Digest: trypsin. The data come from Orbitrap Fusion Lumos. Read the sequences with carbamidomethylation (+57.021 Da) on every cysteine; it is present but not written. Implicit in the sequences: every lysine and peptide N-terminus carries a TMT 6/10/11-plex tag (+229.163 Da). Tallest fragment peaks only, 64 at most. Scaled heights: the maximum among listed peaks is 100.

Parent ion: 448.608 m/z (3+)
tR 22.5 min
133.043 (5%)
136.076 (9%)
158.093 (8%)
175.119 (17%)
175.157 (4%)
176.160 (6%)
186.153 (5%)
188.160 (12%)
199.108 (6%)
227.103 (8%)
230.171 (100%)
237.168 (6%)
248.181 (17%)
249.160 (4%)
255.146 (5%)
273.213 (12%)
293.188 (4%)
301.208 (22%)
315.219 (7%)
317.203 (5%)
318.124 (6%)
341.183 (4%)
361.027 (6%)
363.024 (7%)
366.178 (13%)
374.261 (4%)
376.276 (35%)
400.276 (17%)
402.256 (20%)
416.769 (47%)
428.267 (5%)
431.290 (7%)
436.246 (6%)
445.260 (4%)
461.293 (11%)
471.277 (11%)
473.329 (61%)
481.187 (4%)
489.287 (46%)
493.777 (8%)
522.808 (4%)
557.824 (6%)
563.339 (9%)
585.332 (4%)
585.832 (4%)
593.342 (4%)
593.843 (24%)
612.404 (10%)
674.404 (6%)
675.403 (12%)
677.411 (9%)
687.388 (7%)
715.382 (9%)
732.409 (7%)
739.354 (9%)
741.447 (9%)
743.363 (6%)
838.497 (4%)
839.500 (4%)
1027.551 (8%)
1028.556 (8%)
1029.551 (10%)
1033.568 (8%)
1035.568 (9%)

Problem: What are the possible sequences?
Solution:
- ATSPQ[Deamidated]RPK	probable

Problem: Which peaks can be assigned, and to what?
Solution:
y1 376.28
y2 473.33
y2 2+ 237.17
y3 2+ 315.22
y5 2+ 428.27
b1 301.21
b2 402.26
b3 489.29
b5 715.38
b6 2+ 436.25
y3-NH3 612.40
y4-NH3 741.45
y5-NH3 838.50
b3-H2O 471.28
a1 273.21
a2 374.26
a3 461.29
a5 687.39
intact tag 230.17
y5-NH3 iso1 839.50